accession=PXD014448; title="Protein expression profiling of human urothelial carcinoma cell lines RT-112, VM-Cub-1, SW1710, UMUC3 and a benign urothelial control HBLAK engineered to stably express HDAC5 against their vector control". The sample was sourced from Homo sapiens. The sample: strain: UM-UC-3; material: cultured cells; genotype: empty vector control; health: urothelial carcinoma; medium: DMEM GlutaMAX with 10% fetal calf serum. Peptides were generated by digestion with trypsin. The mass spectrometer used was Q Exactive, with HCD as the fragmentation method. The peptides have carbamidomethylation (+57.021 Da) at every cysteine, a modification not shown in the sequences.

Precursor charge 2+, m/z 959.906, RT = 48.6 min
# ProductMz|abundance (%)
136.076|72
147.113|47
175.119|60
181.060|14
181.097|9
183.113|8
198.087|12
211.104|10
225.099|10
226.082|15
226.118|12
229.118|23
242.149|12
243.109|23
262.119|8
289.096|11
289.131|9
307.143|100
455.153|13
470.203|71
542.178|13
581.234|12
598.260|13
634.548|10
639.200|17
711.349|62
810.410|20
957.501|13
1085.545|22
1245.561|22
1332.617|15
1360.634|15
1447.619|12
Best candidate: QNNDSDCGAFVLQYCK
How sure: high
Formula: C79H119N23O29S2
Calculated mass: 1917.7985 Da
Share of listed intensity explained: 73%
Backbone bonds with an ion: 11 of 15
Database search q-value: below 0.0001
Protein match: Sentrin-specific protease 3 (SENP3, Q9H4L4)
Protein positions: 526-541
Organism: Homo sapiens
Matched peaks: 136.08 is imm. Y | 147.11 is y1 | 225.10 is b2-H2O | 226.08 is b2-NH3 | 242.15 is int(LQ) | 243.11 is b2 | 289.10 is int(CGA) | 289.13 is y2-H2O | 307.14 is y2 | 455.15 is b4-NH3 | 470.20 is y3 | 542.18 is b5-NH3 | 581.23 is y4-NH3 | 598.26 is y4 | 711.35 is y5 | 810.41 is y6 | 957.50 is y7 | 1085.55 is y9 | 1245.56 is y10 | 1447.62 is y12